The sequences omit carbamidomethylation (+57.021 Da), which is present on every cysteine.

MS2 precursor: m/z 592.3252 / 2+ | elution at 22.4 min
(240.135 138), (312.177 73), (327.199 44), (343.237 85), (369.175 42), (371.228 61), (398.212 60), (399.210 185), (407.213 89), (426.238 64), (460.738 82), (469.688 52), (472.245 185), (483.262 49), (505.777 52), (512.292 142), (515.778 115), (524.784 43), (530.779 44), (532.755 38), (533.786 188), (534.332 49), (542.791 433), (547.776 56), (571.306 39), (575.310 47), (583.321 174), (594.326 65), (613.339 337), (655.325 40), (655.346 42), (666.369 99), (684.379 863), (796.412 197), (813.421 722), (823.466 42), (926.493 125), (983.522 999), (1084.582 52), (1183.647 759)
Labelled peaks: 312.177 [y2 +HR] | 399.210 [y3 +S] | 512.292 [y4 +L] | 613.339 [y5 +T] | 684.379 [y6 +A] | 813.421 [y7 +E] | 407.213 [y7^2] | 926.493 [y8 +L] | 983.522 [y9 +G] | 1084.582 [y10 +T] | 542.791 [y10^2] | 371.228 [b4] | 571.306 [b6 +EA] | 666.369 [y6-H2O] | 398.212 [y7-H2O^2] | 483.262 [y9-H2O^2] | 533.786 [y10-H2O^2] | 240.135 [b3-H2O] | 583.321 [parent-H2O^2] | 1183.647 [parent]
Ranked matches:
- VTGLEATLSHR [very high]
Theoretical neutral mass: 1182.6357 Da
Precursor error: +0.1 ppm
Matched intensity: 80%
Bond coverage: 9 of 10
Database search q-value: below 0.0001
Protein: Heme transporter BhuA (BruAb1_1345, Q57CF7)
Residues: 490-500
Organism: Brucella abortus
Measured neutral mass: 1182.636 Da
Order not fixed by the main ion series: H10-R11

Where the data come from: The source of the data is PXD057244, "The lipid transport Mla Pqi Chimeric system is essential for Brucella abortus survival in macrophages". Sample organism: Brucella abortus. Recorded for this sample: material: cell lysate; extract: Strep-tag affinity pull-down of MpcA (MagStrep XT beads). Enzyme: trypsin. Instrument: timsTOF Pro.